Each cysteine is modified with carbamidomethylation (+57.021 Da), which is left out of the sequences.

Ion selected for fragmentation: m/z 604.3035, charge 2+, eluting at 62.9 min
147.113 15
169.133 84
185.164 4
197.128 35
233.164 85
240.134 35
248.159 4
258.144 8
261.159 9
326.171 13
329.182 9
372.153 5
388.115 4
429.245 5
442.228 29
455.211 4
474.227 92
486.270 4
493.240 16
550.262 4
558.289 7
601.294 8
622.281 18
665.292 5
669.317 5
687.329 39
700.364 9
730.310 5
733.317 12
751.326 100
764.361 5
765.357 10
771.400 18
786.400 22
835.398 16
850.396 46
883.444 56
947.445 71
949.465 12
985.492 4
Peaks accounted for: y6 = 751.326 | y8^2+ = 474.227 | a2 = 233.164 | internal-PV-CO = 169.133 | y8 = 947.445 | y8-CH4SO = 883.444 | y7 = 850.396 | y6-CH4SO = 687.329 | internal-PV = 197.128 | y8-CH4SO^2+ = 442.228 | y7-CH4SO = 786.400 | y5 = 622.281 | y4 = 493.240 | y1 = 147.113 | internal-PVE = 326.171 | y6-H2O = 733.317 | y3-NH3 = 329.182 | b2 = 261.159 | y5-CH4SO = 558.289 | y4-CH4SO = 429.245 | internal-PVEEM(+15.99)Q = 730.310 | internal-PVEE = 455.211
ID: FIPVEEM(+15.99)QAK - firm, 99%
PTMs: oxidation on M7
Elemental formula: C54H86N12O17S
Share of listed intensity explained: 83%
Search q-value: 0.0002
Protein: peptide-methionine (R)-S-oxide reductase (Bd1365, Q6MN95)
Organism: Bdellovibrio bacteriovorus
Neutral mass: 1206.592 Da

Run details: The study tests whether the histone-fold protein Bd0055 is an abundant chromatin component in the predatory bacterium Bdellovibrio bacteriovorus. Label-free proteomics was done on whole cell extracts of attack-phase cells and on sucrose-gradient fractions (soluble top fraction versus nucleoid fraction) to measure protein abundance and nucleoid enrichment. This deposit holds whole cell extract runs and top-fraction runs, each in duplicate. Protein cleavage by trypsin. Precursor fragmentation: HCD.